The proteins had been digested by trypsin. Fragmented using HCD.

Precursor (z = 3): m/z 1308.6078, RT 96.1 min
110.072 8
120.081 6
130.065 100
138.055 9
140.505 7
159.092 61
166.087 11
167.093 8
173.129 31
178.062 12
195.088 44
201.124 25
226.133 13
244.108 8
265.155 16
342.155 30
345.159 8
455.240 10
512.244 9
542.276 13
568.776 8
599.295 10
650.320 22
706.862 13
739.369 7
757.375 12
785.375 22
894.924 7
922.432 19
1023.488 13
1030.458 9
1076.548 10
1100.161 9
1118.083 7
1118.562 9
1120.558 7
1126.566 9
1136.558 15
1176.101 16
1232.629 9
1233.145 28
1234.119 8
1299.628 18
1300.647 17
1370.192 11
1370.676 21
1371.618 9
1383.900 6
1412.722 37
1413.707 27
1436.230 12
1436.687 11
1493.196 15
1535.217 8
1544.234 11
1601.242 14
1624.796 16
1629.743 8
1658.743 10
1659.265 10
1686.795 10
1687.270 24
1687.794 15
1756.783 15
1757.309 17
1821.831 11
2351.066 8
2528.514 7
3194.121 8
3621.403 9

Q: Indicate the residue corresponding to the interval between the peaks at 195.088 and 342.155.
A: The step is 147.067; phenylalanine (F) has residue mass 147.068 and matches it.

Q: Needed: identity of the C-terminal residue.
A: It is phenylalanine (F).

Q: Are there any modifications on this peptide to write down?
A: Yes. To report: carbamidomethylation on C15 and carbamidomethylation on C22.

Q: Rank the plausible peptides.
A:
#1 GHFLSGWHTIYLPDC(cam)RPLTVLC(cam)DMDTDGGGWTVF, firm, 99%

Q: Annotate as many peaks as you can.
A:
110.072  immonium H
120.081  immonium F
159.092  immonium W
166.087  y1
167.093  a2
173.129  LS-CO internal
195.088  b2
201.124  LS internal
244.108  GW internal
265.155  y2
342.155  b3
345.159  GWT internal
455.240  b4
512.244  b9²⁺
542.276  b5
599.295  b6
650.320  b11²⁺
706.862  b12²⁺
757.375  a7
785.375  b7
922.432  b8
1023.488  b9
1118.562  b10-H2O
1126.566  b19²⁺
1136.558  b10
1176.101  b20²⁺
1232.629  b21²⁺
1299.628  b11
1412.722  b12
1493.196  b25²⁺
1535.217  b26-NH3²⁺
1601.242  b27²⁺
1624.796  b14
1629.743  b28²⁺
1821.831  b32-NH3²⁺

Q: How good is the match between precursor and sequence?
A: The m/z calculates to 1308.6041, so the error is +2.8 ppm.

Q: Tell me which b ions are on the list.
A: b2, b3, b4, b5, b6, b7, b8, b9, b10, b11, b12, b14, b19, b20, b21, b25, b27 and b28.

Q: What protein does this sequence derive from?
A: Ficolin-2 (FCN2, Q15485), residues 112 to 145.

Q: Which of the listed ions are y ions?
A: y1 and y2.